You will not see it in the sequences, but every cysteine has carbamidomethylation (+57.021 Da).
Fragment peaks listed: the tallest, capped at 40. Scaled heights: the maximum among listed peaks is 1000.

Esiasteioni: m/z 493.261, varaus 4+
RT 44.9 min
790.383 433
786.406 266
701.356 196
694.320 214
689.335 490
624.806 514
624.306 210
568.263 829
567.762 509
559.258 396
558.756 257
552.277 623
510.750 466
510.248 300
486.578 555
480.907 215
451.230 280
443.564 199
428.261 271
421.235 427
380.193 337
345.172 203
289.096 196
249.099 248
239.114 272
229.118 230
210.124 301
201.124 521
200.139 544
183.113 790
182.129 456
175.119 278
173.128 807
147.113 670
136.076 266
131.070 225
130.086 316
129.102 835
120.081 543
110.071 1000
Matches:
1. TVTPGLVDSHTHLVHGGSR	60%
2. something else	40%
Precursor neutral mass: 1969.015 Da
Assignments:
790.383 433 (?)
786.406 266 (y15++)
701.356 196 (y13++)
694.320 214 (?)
689.335 490 (?)
624.806 514 (?)
624.306 210 (?)
568.263 829 (?)
567.762 509 (?)
559.258 396 (?)
558.756 257 (?)
552.277 623 (?)
510.750 466 (?)
510.248 300 (?)
486.578 555 (?)
480.907 215 (?)
451.230 280 (?)
443.564 199 (?)
428.261 271 (?)
421.235 427 (?)
380.193 337 (?)
345.172 203 (?)
289.096 196 (?)
249.099 248 (?)
239.114 272 (?)
229.118 230 (?)
210.124 301 (?)
201.124 521 (b2+)
200.139 544 (?)
183.113 790 (b2-H2O+)
182.129 456 (?)
175.119 278 (y1+)
173.128 807 (a2+)
147.113 670 (?)
136.076 266 (?)
131.070 225 (?)
130.086 316 (?)
129.102 835 (?)
120.081 543 (?)
110.071 1000 (imm(H))
Probable second peptide in the scan: QVIDTQTHTFRE/3 at m/z 492.25, with 451.23 y3+, 552.28 y4+, 689.34 y5+, 790.38 y6+

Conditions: Proteins were cut into peptides with trypsin. Instrument: Orbitrap Exploris 480, HCD.